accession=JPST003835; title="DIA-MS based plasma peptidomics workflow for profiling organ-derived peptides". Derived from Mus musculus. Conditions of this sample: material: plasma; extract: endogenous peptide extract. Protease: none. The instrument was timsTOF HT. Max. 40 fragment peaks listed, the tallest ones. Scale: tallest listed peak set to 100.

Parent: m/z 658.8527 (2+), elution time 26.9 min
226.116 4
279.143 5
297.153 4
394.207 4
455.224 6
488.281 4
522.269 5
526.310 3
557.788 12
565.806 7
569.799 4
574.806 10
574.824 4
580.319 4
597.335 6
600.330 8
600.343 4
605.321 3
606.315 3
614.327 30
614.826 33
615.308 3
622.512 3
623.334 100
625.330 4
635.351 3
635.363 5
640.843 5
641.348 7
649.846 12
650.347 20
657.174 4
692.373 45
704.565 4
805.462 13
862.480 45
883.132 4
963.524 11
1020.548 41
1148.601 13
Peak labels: y4 488.281, y5 +F 635.351, y6 +G 692.373, y7 +L 805.462, y8 +G 862.480, y9 +T 963.524, y10 +G 1020.548, y11 +Q 1148.601, y11^2+ 574.806, y12^2+ +P 623.334, b3 +APQ 297.153, b5 +GT 455.224, b7 +GL 625.330, b11^2+ 557.788, b12^2+ +L 614.327, y11-H2O^2+ 565.806, y12-NH3^2+ 614.826, b3-H2O 279.143, b12-H2O^2+ 605.321, a7 597.335, prec-H2O^2+ 649.846
Best candidate: APQGTGLGFRELA
Certainty: 99%
Formula: C58H93N17O18
Calculated monoisotopic mass: 1315.6884 Da
Mass error: +1.8 ppm
Share of listed intensity explained: 81%
Backbone bonds with an ion: 11 of 12
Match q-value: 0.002
Protein: Alpha-2-HS-glycoprotein (Ahsg, P29699)
Protein positions: 19-31